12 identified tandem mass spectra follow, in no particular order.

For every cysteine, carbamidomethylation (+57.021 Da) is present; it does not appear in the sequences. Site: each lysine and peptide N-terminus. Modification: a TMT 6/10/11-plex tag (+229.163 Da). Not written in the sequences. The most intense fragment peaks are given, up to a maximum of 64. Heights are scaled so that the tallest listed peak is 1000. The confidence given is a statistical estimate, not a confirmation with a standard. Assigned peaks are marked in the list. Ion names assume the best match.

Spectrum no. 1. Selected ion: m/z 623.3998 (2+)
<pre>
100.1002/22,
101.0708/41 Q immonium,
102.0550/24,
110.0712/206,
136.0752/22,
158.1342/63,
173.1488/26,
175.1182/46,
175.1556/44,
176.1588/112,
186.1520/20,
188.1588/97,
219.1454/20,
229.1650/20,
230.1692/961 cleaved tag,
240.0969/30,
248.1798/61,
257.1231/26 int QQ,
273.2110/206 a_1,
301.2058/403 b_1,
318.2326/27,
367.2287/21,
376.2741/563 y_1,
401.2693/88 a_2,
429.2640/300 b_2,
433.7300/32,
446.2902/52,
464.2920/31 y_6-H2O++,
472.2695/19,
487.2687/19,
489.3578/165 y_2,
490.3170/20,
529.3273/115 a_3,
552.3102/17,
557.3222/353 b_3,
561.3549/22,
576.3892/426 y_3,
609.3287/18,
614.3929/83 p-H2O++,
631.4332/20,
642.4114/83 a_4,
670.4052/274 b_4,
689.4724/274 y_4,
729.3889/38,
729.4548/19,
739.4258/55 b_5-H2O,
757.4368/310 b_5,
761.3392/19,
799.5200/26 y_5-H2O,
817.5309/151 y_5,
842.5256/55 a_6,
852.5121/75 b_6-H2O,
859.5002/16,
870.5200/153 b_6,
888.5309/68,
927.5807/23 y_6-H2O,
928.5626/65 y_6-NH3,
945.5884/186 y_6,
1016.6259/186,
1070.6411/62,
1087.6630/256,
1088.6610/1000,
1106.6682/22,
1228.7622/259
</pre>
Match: AQQLSIK - near certain
Formula: C50[13C]8H102N12[15N]2O15 | Calculated monoisotopic mass: 1244.7858 Da | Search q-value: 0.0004 | From protein: 60S ribosomal protein L32 (NEMVEDRAFT_v1g240738, A7RU93) | Residues: 113-119 | Protein's organism: Nematostella vectensis | Observed mass: 1244.785 Da

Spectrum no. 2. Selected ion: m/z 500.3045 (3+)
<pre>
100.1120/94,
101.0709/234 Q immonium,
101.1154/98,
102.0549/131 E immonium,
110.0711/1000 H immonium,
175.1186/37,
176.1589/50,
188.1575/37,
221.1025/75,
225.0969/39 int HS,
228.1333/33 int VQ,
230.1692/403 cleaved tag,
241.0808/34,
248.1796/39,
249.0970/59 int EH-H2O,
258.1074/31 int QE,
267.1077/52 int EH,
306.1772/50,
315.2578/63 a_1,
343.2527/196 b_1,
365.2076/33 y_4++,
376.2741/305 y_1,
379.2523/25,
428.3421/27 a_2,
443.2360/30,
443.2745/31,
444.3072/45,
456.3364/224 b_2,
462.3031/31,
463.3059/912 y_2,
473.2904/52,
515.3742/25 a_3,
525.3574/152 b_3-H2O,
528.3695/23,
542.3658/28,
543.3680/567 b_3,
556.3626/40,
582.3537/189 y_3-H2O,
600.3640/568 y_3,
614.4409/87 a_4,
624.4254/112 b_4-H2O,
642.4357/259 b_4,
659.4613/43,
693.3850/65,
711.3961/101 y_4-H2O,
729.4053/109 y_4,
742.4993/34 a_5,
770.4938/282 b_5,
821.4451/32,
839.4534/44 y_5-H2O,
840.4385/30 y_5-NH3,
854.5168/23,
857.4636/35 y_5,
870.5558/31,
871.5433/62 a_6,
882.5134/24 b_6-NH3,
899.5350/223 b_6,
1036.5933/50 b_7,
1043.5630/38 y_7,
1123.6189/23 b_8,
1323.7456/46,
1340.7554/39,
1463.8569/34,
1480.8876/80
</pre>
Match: LISVQEHSK - near certain
Formula: C61[13C]8H117N15[15N]2O19 | Calculated monoisotopic mass: 1497.8921 Da | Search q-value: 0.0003 | From protein: Eukaryotic translation initiation factor 3 subunit I (v1g239264, A7RM20) | Residues: 177-185 | Protein's organism: Nematostella vectensis | Observed mass: 1497.892 Da

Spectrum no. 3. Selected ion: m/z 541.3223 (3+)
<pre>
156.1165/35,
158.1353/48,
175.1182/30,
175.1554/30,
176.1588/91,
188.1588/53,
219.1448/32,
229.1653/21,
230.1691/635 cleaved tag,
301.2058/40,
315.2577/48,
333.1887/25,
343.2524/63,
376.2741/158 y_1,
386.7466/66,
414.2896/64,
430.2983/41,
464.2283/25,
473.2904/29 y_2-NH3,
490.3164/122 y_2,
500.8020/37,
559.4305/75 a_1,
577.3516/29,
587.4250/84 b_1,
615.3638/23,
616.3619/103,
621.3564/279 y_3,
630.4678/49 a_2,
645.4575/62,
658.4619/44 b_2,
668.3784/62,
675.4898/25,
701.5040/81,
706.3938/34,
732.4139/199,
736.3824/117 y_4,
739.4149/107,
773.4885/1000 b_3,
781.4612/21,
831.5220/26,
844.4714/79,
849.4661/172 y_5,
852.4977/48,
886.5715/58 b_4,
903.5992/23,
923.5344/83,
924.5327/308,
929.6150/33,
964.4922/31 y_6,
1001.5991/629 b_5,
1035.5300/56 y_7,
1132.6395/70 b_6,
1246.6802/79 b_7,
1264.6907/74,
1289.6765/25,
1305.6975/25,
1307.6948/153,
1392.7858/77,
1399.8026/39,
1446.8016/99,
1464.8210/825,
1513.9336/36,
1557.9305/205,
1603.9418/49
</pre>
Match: KADIDMNK - near certain
Formula: C62[13C]12H127N14[15N]3O20S | Calculated monoisotopic mass: 1620.9478 Da | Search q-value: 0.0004 | From protein: Small ribosomal subunit protein uS13 (NEMVEDRAFT_v1g245261, A7SH82) | Residues: 47-54 | Protein's organism: Nematostella vectensis | Observed mass: 1620.945 Da

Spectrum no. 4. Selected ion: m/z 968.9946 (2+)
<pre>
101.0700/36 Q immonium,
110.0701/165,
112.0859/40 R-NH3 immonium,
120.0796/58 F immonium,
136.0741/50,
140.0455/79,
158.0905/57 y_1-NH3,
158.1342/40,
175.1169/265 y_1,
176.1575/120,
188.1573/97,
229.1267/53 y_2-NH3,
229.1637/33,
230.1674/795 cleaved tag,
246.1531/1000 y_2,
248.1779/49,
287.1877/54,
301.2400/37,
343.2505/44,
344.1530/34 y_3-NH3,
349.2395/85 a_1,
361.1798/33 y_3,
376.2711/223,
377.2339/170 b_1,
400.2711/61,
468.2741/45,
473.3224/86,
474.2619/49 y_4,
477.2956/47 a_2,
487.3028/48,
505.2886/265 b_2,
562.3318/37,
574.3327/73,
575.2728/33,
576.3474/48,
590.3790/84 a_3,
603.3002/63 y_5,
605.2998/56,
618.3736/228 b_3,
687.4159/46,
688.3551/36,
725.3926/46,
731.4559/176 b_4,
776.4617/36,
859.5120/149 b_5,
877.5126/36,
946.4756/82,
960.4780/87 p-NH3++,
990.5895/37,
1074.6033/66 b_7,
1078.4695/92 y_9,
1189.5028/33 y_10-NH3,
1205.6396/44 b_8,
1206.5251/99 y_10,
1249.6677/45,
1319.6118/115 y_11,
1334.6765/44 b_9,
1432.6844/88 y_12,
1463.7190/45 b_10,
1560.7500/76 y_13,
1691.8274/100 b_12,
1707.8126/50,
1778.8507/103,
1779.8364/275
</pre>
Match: FQLLQSQMEEIDAR - near certain
Formula: C81[13C]4H138N21[15N]O27S | Calculated monoisotopic mass: 1935.9927 Da | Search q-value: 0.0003 | From protein: Dystrophin (NEMVEDRAFT_v1g105253, A7S5C8) | Residues: 190-203 | Protein's organism: Nematostella vectensis | Observed mass: 1935.975 Da

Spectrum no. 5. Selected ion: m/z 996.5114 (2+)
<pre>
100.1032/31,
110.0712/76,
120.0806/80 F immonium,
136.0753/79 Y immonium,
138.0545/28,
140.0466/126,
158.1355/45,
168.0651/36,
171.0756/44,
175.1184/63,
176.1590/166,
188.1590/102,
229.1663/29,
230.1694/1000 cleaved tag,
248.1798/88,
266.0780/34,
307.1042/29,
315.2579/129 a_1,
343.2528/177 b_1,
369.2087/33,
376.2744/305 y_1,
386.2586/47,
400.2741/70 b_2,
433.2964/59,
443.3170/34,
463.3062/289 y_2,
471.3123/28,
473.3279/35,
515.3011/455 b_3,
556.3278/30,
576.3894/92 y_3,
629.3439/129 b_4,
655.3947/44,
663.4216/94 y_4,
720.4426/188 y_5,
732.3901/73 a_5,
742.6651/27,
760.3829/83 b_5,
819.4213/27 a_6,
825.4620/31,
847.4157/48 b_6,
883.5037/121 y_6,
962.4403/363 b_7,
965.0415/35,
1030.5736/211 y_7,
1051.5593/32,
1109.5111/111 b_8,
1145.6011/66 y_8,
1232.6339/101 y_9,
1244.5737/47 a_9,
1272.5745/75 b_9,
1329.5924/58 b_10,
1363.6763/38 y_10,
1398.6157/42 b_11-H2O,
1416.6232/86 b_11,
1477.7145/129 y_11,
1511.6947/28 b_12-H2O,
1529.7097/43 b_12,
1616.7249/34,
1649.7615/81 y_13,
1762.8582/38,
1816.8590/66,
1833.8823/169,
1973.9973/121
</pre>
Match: LGDNMSDFYGSISK - near certain
Formula: C82[13C]8H140N18[15N]2O28S | Calculated monoisotopic mass: 1991.0076 Da | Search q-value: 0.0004 | From protein: Dynein heavy chain, cytoplasmic (NEMVEDRAFT_v1g241316, A7RXA1) | Residues: 1141-1154 | Protein's organism: Nematostella vectensis | Observed mass: 1991.008 Da

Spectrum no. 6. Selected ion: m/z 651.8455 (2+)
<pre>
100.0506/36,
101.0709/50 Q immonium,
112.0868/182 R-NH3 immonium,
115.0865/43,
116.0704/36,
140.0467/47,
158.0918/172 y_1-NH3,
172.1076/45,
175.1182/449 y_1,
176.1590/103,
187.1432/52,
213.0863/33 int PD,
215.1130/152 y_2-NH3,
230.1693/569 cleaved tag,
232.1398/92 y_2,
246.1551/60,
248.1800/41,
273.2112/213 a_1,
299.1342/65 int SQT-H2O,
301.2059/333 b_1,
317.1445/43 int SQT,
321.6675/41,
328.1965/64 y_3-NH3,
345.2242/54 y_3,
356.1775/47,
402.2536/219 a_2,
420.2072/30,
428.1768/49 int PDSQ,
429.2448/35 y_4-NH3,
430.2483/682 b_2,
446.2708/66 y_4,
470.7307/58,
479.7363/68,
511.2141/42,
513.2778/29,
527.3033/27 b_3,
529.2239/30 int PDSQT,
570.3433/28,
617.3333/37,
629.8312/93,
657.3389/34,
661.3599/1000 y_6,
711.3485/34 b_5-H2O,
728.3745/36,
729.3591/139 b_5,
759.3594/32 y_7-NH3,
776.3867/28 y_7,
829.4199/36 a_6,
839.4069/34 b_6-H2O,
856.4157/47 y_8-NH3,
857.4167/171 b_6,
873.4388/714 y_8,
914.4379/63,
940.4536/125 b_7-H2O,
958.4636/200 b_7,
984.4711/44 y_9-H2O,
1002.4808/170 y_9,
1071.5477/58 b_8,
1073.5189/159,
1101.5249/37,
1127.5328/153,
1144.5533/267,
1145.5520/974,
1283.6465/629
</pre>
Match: AEPDSQTLGR - near certain
Formula: C51[13C]4H92N15[15N]O20 | Calculated monoisotopic mass: 1301.6778 Da | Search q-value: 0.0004 | From protein: Isoleucine--tRNA ligase, cytoplasmic (NEMVEDRAFT_v1g168885, A7SCA3) | Residues: 881-890 | Protein's organism: Nematostella vectensis | Observed mass: 1301.676 Da

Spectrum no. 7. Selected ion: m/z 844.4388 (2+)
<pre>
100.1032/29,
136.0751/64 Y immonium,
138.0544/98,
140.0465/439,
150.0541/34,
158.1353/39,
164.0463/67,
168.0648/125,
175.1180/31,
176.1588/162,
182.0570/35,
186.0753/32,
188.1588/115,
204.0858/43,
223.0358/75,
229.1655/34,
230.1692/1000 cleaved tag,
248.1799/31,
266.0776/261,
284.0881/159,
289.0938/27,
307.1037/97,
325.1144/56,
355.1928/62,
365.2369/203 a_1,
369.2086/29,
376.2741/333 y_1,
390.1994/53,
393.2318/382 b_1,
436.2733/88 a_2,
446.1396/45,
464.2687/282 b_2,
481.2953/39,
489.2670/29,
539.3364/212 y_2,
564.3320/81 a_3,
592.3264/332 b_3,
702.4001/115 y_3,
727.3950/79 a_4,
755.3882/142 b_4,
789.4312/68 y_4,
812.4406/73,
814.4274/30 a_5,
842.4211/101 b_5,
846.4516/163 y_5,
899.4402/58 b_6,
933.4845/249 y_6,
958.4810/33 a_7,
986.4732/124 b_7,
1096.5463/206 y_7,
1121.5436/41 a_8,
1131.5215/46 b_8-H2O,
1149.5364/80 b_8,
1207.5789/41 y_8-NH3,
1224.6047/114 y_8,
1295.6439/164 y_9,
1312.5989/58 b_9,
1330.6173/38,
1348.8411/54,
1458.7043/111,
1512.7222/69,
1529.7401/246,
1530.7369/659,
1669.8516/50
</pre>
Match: YAQYSGSYYK - near certain
Formula: C74[13C]8H116N14[15N]2O22 | Calculated monoisotopic mass: 1686.8659 Da | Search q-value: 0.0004 | From protein: Dedicator of cytokinesis C/D N-terminal domain-containing protein (NEMVEDRAFT_v1g217669, A7SUF8) | Residues: 74-83 | Protein's organism: Nematostella vectensis | Observed mass: 1686.863 Da

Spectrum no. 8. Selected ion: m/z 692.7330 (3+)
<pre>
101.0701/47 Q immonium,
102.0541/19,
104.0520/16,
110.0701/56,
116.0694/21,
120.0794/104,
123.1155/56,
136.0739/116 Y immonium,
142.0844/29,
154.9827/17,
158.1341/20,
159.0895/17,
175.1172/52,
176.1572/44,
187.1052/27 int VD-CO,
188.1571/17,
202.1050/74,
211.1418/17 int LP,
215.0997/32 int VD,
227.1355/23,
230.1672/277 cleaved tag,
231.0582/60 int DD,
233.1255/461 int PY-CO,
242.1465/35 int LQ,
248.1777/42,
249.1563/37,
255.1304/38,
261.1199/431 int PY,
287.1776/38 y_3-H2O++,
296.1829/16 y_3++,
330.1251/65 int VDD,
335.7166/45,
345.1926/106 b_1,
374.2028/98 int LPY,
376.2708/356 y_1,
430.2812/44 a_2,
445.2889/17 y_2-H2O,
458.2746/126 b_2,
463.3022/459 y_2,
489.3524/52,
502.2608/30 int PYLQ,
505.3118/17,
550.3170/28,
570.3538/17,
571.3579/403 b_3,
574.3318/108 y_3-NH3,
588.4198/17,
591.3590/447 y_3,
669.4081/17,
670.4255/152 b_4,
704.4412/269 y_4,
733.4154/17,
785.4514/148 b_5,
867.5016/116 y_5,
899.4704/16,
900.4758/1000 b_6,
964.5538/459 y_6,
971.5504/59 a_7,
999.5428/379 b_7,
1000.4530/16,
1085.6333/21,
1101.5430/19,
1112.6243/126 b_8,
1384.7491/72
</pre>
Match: DLLVDDVLPYLQSK - near certain
Formula: C90[13C]8H160N18[15N]2O28 | Calculated monoisotopic mass: 2075.1920 Da | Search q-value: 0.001 | From protein: CARD domain-containing protein (NEMVEDRAFT_v1g160179, A7RLM8) | Residues: 19-32 | Protein's organism: Nematostella vectensis | Observed mass: 2075.177 Da

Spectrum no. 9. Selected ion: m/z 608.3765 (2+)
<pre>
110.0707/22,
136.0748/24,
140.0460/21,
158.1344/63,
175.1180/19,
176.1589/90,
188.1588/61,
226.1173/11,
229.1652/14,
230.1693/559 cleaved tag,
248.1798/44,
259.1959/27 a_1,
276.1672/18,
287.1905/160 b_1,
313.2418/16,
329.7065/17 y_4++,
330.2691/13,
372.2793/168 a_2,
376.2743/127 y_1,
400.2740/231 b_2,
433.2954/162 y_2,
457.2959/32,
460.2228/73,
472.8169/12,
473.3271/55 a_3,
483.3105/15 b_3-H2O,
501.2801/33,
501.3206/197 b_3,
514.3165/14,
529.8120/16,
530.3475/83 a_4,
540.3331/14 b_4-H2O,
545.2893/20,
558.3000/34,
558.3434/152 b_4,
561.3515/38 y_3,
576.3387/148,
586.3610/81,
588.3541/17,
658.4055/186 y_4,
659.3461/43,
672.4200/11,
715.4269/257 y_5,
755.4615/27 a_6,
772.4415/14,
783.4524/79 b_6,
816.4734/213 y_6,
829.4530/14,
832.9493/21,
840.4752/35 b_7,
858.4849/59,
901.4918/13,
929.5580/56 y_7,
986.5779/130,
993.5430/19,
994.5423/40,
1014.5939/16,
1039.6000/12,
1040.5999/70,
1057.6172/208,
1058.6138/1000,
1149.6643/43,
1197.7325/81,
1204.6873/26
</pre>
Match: GLTGPQGK - near certain
Formula: C48[13C]8H96N12[15N]2O15 | Calculated monoisotopic mass: 1214.7389 Da | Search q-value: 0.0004 | From protein: Uncharacterized protein (NEMVEDRAFT_v1g140821, A7T0T5) | Residues: 133-140 | Protein's organism: Nematostella vectensis | Observed mass: 1214.738 Da

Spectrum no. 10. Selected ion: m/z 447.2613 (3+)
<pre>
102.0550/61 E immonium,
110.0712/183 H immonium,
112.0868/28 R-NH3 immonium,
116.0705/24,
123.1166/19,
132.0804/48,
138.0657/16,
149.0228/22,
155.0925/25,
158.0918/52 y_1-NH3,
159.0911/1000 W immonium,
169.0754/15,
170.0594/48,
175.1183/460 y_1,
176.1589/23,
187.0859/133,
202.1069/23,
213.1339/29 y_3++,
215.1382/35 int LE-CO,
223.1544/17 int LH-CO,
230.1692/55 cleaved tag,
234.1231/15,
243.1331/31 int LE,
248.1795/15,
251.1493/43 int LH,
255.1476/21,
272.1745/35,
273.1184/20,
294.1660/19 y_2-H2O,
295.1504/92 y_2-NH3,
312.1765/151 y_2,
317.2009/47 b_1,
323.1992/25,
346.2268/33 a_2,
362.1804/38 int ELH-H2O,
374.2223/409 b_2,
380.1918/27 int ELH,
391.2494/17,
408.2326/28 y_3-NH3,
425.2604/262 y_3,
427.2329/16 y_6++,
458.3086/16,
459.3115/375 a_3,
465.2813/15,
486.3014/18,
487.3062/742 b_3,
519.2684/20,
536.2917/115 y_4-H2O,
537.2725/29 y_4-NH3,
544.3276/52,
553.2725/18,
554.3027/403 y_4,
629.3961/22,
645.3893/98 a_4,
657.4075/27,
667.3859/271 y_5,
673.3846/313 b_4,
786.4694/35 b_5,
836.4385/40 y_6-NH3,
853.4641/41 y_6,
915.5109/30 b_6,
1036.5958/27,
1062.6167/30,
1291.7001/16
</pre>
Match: SGIWLELHR - near certain
Formula: C59[13C]4H99N16[15N]O15 | Calculated monoisotopic mass: 1338.7611 Da | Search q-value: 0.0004 | From protein: Uncharacterized protein (NEMVEDRAFT_v1g211581, A7SFR8) | Residues: 499-507 | Protein's organism: Nematostella vectensis | Observed mass: 1338.762 Da

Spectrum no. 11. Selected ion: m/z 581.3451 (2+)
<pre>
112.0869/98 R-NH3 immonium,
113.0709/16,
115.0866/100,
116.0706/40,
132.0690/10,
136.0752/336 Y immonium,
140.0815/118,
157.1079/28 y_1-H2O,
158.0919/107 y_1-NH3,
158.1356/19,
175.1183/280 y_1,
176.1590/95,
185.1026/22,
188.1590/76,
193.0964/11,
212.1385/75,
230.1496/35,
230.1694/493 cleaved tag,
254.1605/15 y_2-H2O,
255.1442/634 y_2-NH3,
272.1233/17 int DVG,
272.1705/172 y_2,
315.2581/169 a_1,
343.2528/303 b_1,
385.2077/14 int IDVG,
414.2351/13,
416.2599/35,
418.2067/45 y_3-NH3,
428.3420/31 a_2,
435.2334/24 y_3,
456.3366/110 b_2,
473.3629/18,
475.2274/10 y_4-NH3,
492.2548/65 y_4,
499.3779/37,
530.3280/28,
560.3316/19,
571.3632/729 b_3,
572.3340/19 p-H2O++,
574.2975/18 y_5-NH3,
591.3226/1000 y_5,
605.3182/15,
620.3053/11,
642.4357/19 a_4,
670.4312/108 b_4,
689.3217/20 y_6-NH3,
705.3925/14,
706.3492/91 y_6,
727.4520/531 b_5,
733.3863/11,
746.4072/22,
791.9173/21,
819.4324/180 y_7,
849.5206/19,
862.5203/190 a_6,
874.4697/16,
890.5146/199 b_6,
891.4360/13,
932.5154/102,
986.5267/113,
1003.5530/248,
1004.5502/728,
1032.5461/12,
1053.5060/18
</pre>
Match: LIDVGYPR - near certain
Formula: C51[13C]4H89N12[15N]O14 | Calculated monoisotopic mass: 1160.6756 Da | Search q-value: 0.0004 | From protein: Peptidase metallopeptidase domain-containing protein (NEMVEDRAFT_v1g32224, A7RJ23) | Residues: 432-439 | Protein's organism: Nematostella vectensis | Observed mass: 1160.676 Da

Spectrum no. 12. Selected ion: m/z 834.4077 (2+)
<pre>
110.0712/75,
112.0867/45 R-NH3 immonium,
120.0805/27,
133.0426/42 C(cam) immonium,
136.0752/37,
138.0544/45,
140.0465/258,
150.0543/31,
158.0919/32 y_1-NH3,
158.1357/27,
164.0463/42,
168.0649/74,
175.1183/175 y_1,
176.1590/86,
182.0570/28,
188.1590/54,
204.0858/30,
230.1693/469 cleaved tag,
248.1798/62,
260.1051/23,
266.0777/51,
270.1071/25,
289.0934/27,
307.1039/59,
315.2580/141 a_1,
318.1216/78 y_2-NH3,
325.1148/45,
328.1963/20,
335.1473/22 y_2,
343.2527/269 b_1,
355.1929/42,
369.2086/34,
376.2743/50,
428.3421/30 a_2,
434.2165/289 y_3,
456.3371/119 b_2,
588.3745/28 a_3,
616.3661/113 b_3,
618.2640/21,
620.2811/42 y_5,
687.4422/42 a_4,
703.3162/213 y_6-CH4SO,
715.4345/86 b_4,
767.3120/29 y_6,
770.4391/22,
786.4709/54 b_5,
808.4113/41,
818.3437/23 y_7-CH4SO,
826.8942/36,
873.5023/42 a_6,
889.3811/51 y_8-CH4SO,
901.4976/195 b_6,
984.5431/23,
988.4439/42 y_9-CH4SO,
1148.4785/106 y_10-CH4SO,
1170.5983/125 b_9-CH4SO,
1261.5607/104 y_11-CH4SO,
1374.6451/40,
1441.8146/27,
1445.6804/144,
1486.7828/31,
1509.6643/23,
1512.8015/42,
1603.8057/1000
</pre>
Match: LLCVADM[+15.9949]ADVCR - near certain
Formula: C65[13C]4H119N18[15N]O22S3 | Calculated monoisotopic mass: 1666.8044 Da | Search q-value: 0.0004 | From protein: Catenin alpha (NEMVEDRAFT_v1g82641, A7RIF5) | Residues: 123-134 | Protein's organism: Nematostella vectensis | Observed mass: 1666.801 Da

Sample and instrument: The specimen is from Nematostella vectensis. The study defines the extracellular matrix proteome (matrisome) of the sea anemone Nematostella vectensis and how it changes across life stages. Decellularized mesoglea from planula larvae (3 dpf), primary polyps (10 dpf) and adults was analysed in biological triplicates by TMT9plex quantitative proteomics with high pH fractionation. Cleavage enzyme: trypsin. MS instrument: Q Exactive.